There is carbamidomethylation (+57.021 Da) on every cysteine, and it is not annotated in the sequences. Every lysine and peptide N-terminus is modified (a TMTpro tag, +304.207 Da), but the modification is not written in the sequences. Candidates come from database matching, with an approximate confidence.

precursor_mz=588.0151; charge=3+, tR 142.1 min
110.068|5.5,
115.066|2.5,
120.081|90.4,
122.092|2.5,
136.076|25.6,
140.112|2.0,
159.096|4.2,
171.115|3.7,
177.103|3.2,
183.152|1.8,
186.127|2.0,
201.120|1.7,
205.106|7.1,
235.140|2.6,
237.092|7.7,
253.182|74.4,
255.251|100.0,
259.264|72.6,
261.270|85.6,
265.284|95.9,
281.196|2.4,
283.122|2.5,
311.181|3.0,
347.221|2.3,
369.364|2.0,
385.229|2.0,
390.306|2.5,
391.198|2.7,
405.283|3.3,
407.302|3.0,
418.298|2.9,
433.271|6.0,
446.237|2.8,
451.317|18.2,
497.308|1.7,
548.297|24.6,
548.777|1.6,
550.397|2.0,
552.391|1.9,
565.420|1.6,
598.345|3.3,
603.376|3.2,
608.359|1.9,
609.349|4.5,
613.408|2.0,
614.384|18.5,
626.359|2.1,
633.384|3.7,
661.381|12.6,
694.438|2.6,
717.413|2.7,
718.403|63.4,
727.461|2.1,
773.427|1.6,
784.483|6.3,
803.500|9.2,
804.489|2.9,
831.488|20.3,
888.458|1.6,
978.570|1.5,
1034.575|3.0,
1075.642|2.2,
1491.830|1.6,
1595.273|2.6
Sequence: QDLGLFGLYK
Match probability: 0.99
Also possible: none
Chemical formula: C71[13C]14H134N14[15N]4O21
Calculated mass: 1761.0322 Da
Cleavages seen: 9 of 9
Termini: one end was not made by the enzyme
Fragment assignments: 120.081 immonium F, 136.076 immonium Y, 405.283 a1, 433.271 b1, 451.317 y1, 548.297 b2, 614.384 y2, 633.384 a3, 661.381 b3, 718.403 b4, 727.461 y3, 784.483 y4, 831.488 b5

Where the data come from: Sample source (organism): Cricetulus griseus. Recorded for this sample: run type: fraction series; strain: CHO-K1 GS; material: cells; extract: tryptic peptides, high pH reversed-phase fraction; fraction: fraction 4. The peptides result from digestion with trypsin. The instrument in this experiment was timsTOF Pro.